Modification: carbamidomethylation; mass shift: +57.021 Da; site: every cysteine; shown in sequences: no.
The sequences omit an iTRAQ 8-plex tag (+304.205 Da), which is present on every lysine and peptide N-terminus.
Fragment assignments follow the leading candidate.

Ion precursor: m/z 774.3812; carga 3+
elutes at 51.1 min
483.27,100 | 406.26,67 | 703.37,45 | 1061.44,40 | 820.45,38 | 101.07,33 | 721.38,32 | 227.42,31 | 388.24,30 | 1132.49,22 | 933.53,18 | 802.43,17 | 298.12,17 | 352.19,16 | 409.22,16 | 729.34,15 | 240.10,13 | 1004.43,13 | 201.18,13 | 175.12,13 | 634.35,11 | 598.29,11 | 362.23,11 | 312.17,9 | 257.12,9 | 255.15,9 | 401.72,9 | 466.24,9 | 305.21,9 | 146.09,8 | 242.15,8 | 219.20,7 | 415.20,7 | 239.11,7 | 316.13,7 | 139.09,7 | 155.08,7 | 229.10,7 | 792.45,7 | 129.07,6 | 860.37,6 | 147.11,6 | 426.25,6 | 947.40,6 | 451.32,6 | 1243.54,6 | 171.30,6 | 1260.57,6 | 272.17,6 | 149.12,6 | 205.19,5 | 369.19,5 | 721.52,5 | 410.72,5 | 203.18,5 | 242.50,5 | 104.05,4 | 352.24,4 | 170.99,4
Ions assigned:
175.12 y1 +R
272.17 y2 +P
426.25 y4 +PG
483.27 y5 +G
598.29 y6 +D
729.34 y7 +M
860.37 y8 +M
947.40 y9 +S
1004.43 y10 +G
1061.44 y11 +G
1132.49 y12 +A
406.26 b1 +T
634.35 b3 +PM
721.38 b4 +S
820.45 b5 +V
933.53 b6 +L
255.15 y2-NH3
312.17 y3-NH3
409.22 y4-NH3
466.24 y5-NH3
1243.54 y13-NH3
703.37 b4-H2O
802.43 b5-H2O
129.07 internal-AG
155.08 internal-GP
229.10 internal-PM
257.12 internal-QQ
298.12 internal-PMS-H2O
316.13 internal-PMS
415.20 internal-PMSV
101.07 immonium Q
104.05 immonium M
305.21 tag ion
Proposed peptide: TPMSVLQQAGGSMMDGPGPR (0.99)
Modified residues: only the fixed ones
Molecular formula: C89[13C]7H161N28[15N]O31S3
Theoretical neutral mass: 2320.1281 Da
Precursor mass error: -2.7 ppm
Cleavages seen: 16 of 19
Observed mass: 2320.122 Da

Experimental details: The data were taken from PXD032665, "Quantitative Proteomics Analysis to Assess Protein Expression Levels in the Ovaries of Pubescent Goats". Origin (species): Capra hircus. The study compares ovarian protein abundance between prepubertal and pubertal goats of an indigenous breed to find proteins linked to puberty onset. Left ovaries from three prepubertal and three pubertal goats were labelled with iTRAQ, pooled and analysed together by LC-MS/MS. Recorded for this sample: strain: Anhui white goat; material: ovary; itraq mix: prepubertal and pubertal ovaries. enzyme=trypsin. Measurements were performed with Q Exactive HF as the instrument.